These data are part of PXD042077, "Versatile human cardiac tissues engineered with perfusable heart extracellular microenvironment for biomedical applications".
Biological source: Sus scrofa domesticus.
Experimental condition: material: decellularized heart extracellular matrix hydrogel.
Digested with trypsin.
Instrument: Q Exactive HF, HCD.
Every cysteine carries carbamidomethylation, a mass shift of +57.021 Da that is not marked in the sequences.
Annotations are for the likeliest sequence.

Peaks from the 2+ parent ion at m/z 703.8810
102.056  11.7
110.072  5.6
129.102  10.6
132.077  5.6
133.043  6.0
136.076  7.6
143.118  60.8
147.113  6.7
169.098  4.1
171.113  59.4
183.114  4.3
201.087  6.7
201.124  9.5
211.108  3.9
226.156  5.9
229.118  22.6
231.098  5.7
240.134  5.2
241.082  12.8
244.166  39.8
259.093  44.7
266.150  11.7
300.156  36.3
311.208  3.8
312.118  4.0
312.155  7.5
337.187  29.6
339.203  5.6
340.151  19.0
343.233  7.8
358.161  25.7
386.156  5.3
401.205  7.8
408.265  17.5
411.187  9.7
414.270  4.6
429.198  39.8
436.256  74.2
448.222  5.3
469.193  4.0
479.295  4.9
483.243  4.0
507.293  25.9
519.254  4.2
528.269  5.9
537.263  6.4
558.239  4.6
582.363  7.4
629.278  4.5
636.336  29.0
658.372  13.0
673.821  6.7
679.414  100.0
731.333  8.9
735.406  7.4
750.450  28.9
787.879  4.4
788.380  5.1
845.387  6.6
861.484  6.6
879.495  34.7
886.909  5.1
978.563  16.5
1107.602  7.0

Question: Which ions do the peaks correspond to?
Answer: 147.113: y1 +K, 244.166: y2 +P, 343.233: y3 +V, 414.270: y4 +A, 582.363: y6 +PA, 679.414: y7 +P, 750.450: y8 +A, 879.495: y9 +E, 978.563: y10 +V, 1107.602: y11 +E, 171.113: b2 +AV, 300.156: b3 +E, 429.198: b4 +E, 528.269: b5 +V, 129.102: y1-18, 226.156: y2-18, 861.484: y9-18, 411.187: b4-18, 143.118: a2, 401.205: a4, 169.098: int AP, 201.087: int EA, 201.124: int VE-28, 211.108: int VE-18, 229.118: int VE, 231.098: int EE-28, 240.134: int PAA, 241.082: int EE-18, 259.093: int EE, 266.150: int APP, 337.187: int APPA, 339.203: int PAAV, 340.151: int VEE-18, 358.161: int VEE, 436.256: int PPAAV, 102.056: Imm-E

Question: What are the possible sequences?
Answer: AVEEVEAPPAAVPK
How sure: confident

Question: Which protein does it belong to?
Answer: Titin (A0A480SN35), residues 5758 to 5771; number of other genes with the same peptide: 19.

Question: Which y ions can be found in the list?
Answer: y1, y2, y3, y4, y6, y7, y8, y9, y10 and y11.

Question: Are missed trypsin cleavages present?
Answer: Zero missed sites.